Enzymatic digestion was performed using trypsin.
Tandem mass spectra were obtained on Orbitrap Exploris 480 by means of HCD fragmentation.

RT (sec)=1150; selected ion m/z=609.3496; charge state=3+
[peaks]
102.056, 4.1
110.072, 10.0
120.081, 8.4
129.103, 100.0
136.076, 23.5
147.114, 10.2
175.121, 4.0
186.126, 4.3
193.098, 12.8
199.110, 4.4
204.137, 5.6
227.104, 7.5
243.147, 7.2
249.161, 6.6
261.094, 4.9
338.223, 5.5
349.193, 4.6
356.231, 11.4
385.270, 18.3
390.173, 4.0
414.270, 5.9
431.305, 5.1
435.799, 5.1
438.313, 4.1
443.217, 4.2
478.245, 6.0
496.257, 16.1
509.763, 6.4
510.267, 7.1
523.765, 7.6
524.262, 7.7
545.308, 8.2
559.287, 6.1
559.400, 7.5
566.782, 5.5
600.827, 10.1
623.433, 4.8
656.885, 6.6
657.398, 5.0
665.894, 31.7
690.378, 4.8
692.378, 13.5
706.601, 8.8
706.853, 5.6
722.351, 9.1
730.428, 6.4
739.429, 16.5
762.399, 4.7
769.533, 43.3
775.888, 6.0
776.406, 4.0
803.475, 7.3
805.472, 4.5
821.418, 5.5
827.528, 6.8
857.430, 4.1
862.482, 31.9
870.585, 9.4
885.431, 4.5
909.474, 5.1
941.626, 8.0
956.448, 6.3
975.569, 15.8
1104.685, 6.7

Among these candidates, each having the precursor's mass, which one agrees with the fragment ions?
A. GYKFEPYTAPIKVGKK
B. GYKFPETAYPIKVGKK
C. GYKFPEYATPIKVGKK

Choose C, GYKFPEYATPIKVGKK. Per candidate, the matched b and y ions number 16 for A, 13 for B and 19 for C.

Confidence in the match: firm
Peak assignments: Imm-E 102.056 | Imm-F 120.081 | y1-H2O 129.103 | Imm-Y 136.076 | y1 147.114 | int. GK 186.126 | a2 193.098 | int. TP 199.110 | int. PE 227.104 | b3 349.193 | y7 2+ 385.270 | y4-NH3 414.270 | y4 431.305 | y8 2+ 435.799 | int. PIKV 438.313 | b7 2+ 443.217 | b4-H2O 478.245 | b4 496.257 | y5 559.400 | int. PIKVGK 623.433 | y12-H2O 2+ 656.885 | y12 2+ 665.894 | b6 722.351 | y13-H2O 2+ 730.428 | y13 2+ 739.429 | y7 769.533 | b14 2+ 776.406 | y14 2+ 803.475 | a7 857.430 | y8 870.585 | b7 885.431 | y9 941.626 | b8 956.448 | y10 1104.685
Probable co-eluting peptide: GGKIGLFGGAGVGK [z=2] - y2 204.137 | b3 243.147 | b4 356.231 | y7 545.308 | y8 692.378 | y10 862.482 | y11 975.569